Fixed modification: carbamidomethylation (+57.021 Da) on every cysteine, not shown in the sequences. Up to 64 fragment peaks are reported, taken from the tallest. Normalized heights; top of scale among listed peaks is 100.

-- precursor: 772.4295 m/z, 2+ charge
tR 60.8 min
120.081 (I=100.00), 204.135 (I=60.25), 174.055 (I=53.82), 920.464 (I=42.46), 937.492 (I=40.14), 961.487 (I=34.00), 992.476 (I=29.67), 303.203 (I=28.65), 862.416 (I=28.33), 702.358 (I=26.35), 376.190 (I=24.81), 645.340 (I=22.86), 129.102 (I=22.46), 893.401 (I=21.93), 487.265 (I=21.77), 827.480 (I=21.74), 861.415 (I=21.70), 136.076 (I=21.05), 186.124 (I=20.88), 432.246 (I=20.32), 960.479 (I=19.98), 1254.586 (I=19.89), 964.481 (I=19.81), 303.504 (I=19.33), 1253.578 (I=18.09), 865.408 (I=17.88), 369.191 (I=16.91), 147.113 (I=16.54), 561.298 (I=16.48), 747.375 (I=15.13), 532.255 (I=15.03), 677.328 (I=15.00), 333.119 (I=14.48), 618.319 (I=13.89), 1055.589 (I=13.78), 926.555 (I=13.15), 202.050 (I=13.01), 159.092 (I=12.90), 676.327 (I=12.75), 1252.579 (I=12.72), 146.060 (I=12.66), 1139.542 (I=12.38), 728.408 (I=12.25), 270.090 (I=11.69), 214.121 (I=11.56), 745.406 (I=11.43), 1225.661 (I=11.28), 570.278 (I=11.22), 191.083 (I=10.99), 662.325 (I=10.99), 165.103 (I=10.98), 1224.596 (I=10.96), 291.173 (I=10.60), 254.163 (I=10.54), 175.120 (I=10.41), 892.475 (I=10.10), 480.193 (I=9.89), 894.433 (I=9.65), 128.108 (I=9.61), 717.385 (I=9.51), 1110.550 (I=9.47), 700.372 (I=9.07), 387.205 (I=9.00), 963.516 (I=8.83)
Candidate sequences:
1) [+42.0106]-IYGLEVVQIPTNR (35%)
Ion assignments: 175.120 y1 | 487.265 y4 | 728.408 y6 | 827.480 y7 | 926.555 y8 | 1055.589 y9 | 376.190 b3 | 618.319 b5 | 717.385 b6 | 128.108 a1 | 291.173 a2 | 136.076 imm(Y)

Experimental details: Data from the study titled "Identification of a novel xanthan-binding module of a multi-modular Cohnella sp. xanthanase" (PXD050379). The sample originates from Cohnella sp. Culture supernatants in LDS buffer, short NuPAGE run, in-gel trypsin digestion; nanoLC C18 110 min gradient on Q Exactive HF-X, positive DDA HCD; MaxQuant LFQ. The sample: strain: 56 VKM B-36720; genome: JAZDQE000000000; material: culture supernatant (secretome); extract: in-gel tryptic digest. Protease: trypsin. The fragments were produced by HCD.